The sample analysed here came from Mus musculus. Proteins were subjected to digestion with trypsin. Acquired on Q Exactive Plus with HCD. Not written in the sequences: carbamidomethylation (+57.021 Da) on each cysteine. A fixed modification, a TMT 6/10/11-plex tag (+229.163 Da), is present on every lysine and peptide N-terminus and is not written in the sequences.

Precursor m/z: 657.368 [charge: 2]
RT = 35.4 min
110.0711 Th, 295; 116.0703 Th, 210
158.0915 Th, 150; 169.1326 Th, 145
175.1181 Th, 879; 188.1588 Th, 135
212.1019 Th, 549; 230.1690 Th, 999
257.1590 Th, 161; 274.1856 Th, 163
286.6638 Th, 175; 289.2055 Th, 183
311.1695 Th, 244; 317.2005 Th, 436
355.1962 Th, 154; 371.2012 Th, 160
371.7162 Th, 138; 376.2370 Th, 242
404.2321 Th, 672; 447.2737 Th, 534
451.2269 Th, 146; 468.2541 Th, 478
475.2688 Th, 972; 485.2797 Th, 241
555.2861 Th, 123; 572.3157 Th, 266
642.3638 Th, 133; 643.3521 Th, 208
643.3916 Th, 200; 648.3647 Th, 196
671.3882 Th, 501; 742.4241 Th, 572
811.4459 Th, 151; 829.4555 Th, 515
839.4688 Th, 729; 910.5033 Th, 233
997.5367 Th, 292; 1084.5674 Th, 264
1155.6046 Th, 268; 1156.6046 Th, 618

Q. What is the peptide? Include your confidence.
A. SSAPVASPNVR, confident

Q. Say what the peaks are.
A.
175.1181 y1 +R
274.1856 y2 +V
485.2797 y4 +PN
643.3521 y6 +AS
371.7162 y7 2+ +V
839.4688 y8 +P
910.5033 y9 +A
997.5367 y10 +S
317.2005 b1 +S
404.2321 b2 +S
475.2688 b3 +A
572.3157 b4 +P
671.3882 b5 +V
742.4241 b6 +A
829.4555 b7 +S
158.0915 y1-NH3
257.1590 y2-NH3
371.2012 y3-NH3
468.2541 y4-NH3
555.2861 y5-NH3
811.4459 b7-H2O
289.2055 a1
376.2370 a2
447.2737 a3
643.3916 a5
648.3647 precursor-H2O 2+
212.1019 internal PN
311.1695 internal PNV
355.1962 internal SAPV
230.1690 intact tag

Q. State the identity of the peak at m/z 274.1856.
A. m/z 274.1856 is y2: the last 2 residues (VR), charge 1+.

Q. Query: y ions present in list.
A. y1, y2, y4, y6, y7, y8, y9 and y10.